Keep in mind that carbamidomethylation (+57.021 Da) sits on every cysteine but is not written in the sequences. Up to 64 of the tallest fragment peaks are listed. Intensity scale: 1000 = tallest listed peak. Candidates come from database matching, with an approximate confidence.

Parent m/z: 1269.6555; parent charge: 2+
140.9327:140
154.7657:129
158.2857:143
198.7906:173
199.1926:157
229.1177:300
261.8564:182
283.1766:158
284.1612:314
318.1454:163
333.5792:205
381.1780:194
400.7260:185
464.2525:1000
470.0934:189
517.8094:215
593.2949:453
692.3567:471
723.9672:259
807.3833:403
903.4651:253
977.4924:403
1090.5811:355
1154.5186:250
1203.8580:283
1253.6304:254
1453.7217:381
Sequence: VELTSLTNVQAEYLGLDVEGPYK 0.90
Chemical formula: C114H180N26O39; Monoisotopic mass: 2537.2901 Da; Precursor error: +2.5 ppm; Intensity explained: 55%; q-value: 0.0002; Protein match: Adenosylhomocysteinase (MMYC01_200897, A0A175WGQ4); Position in protein: 421-443; Termini: one end was not made by the enzyme; Residues the ladder does not order: V1-E2, L3-Q10, A11-E12, G15-L16, G20-K23
Peak identities:
mz,ion
464.2525,y4
593.2949,y5
692.3567,y6
807.3833,y7
977.4924,y9
1090.5811,y10
1253.6304,y11
1453.7217,y13
229.1177,b2
318.1454,GPY internal

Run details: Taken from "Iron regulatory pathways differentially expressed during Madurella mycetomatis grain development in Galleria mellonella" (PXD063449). The sample was obtained from Madurella mycetomatis. Sample conditions: strain: MM55; material: mycelia; treatment: iron limitation; time: 7 days; medium: iron-deplete yeast nitrogen base with glucose and glutamine, pH 6.5; extract: SDS lysate, FASP tryptic digest. Protease for the digest: trypsin. Acquisition: HCD on Q Exactive.